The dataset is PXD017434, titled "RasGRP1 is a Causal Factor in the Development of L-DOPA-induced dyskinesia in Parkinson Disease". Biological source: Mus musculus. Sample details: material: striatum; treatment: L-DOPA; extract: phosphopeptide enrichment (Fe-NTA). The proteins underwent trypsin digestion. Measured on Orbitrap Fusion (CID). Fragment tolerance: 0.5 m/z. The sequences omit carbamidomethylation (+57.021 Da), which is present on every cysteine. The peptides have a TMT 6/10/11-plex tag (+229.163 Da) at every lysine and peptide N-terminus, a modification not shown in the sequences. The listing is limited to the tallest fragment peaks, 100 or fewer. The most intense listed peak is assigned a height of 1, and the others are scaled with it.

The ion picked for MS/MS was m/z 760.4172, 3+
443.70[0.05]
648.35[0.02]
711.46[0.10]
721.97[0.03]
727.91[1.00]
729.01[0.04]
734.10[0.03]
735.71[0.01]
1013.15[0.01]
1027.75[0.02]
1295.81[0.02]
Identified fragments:
443.70 y5 2+
648.35 b9-H3PO4 2+
727.91 precursor-H3PO4 3+
1295.81 b9-H3PO4
Likeliest peptide: DEKGPVAAS(+79.97)PQKER
Match confidence: possible
Observed mass: 2278.230 Da